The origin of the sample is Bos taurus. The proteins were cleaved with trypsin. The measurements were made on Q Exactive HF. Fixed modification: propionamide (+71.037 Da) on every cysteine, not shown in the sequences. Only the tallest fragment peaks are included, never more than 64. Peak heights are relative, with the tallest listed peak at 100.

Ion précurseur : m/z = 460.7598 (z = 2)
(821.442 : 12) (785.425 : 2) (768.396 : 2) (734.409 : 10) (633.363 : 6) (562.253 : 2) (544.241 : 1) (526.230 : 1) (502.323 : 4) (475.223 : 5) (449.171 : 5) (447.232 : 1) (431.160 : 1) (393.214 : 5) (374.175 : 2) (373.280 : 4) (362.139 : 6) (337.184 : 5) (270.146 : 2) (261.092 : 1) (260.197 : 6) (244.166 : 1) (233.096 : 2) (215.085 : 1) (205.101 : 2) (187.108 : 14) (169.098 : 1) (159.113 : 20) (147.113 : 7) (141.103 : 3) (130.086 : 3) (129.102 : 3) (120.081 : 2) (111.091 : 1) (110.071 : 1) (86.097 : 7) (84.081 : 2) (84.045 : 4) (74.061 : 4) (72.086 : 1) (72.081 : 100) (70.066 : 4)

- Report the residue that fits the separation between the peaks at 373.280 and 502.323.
  The interval measures 129.043 and matches glutamate (E), residue mass 129.043.

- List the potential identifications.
  VSTMEIIK (confidence 0.99)

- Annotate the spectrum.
  V immonium at 72.08, T immonium at 74.06, E-18 immonium at 84.05, K-17 immonium at 84.08, L/I immonium at 86.10, y1-18 at 129.10, y1-17 at 130.09, y1 at 147.11, a2 at 159.11, b2-18 at 169.10, b2 at 187.11, internal-TM-28 at 205.10, internal-TM-18 at 215.09, internal-TM at 233.10, y2 at 260.20, internal-ME at 261.09, b3-18 at 270.15, internal-TME at 362.14, y3 at 373.28, internal-MEI at 374.18, internal-STME at 449.17, internal-TMEI at 475.22, y4 at 502.32, y5 at 633.36, y6 at 734.41, y7 at 821.44

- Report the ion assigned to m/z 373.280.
  The peak at m/z 373.280 comes from y3, that is, the last 3 residues (IIK), charge 1+.

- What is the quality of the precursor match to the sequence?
  The mass error is +0.2 ppm, as the calculated m/z is 460.7597.

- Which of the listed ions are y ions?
  y1, y2, y3, y4, y5, y6 and y7.

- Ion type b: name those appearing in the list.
  b2.